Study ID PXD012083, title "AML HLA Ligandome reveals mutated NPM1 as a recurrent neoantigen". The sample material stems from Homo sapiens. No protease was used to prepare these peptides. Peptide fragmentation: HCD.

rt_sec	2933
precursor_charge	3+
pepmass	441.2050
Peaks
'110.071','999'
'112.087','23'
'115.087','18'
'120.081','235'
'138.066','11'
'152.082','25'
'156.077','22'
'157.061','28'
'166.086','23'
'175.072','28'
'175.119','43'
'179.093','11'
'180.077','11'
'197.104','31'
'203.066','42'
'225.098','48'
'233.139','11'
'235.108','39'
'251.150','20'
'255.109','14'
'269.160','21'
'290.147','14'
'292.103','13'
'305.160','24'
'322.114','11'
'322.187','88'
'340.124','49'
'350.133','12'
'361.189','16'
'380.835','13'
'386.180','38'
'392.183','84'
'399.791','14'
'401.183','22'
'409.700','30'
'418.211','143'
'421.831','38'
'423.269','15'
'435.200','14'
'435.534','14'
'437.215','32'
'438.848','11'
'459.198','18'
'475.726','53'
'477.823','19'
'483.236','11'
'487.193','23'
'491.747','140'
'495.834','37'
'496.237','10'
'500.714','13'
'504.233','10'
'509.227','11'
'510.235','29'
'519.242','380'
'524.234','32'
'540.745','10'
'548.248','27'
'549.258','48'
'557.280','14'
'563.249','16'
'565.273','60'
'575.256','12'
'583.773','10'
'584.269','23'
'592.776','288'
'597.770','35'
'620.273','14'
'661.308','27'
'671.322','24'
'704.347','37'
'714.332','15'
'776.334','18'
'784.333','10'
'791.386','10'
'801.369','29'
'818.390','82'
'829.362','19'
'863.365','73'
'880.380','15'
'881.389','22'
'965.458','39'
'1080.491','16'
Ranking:
* HSDFNRQDRF, probability 99%
Mods: none
Chemical formula: C56H80N20O18
Share of listed intensity explained: 65%
Cleavages seen: 9 of 9
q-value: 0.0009
Protein match: Scaffold attachment factor B1 (SAFB, Q15424)
Location: 737-746
Assigned peaks: 110.071 = H immonium, 112.087 = R-NH3 immonium, 120.081 = F immonium, 166.086 = y1, 175.072 = int SD-CO, 197.104 = a2, 203.066 = int SD, 225.098 = b2, 305.160 = y2-NH3, 322.114 = b3-H2O, 322.187 = y2, 340.124 = b3, 350.133 = int SDF, 361.189 = y5²⁺, 409.700 = y6-NH3²⁺, 418.211 = y6²⁺, 435.200 = parent-H2O³⁺, 435.534 = parent-NH3³⁺, 437.215 = y3, 459.198 = a4, 483.236 = y7-NH3²⁺, 487.193 = b4, 491.747 = y7²⁺, 500.714 = b8²⁺, 540.745 = y8-NH3²⁺, 548.248 = y4-NH3, 549.258 = y8²⁺, 565.273 = y4, 583.773 = y9-H2O²⁺, 592.776 = y9²⁺, 661.308 = parent²⁺, 704.347 = y5-NH3, 818.390 = y6-NH3, 965.458 = y7-NH3, 1080.491 = y8-NH3